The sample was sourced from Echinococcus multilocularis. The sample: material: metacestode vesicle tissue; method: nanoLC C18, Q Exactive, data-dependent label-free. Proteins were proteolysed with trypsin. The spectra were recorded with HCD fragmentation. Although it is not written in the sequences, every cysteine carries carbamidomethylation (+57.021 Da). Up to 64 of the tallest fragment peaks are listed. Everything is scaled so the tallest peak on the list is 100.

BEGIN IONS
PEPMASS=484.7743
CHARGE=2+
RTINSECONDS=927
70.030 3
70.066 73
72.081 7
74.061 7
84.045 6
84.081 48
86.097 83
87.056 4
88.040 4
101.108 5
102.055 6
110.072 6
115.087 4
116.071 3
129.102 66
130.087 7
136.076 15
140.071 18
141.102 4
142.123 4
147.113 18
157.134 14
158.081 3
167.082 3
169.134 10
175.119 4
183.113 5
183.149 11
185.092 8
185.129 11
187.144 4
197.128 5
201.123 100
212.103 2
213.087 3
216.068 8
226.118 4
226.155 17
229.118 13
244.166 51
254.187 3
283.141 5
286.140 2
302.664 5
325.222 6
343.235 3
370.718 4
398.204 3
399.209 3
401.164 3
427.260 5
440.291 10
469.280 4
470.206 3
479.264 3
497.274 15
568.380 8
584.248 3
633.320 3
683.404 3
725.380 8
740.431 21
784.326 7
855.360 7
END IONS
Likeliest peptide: DLGDKPVPK, probability 0.99
Molecular formula: C43H73N11O14
Precursor error: +0.2 ppm
Explained intensity: 73%
Cleavages seen: 8 of 8
Source protein: Sidoreflexin (EmuJ_000833100, A0A068YET4)
Measured neutral mass: 967.534 Da
Identified fragments:
201.123 → a2
86.097 → L/I immonium
70.066 → P immonium
129.102 → y1-18
244.166 → y2
84.081 → K-17 immonium
740.431 → y7
147.113 → y1
226.155 → y2-18
229.118 → b2
440.291 → y4
169.134 → PV-28 internal
568.380 → y5
725.380 → b7
130.087 → y1-17
72.081 → V immonium
325.222 → y3-18
427.260 → y8^2
197.128 → PV internal
101.108 → K immonium
88.040 → a1
370.718 → y7^2
683.404 → y6
398.204 → GDKP internal
401.164 → b4
343.235 → y3
286.140 → b3
Likely co-fragmented peptide: IAAENCYK [z=2] - b2 185.129, y3 470.206, y4 584.248, y6 784.326, y7 855.360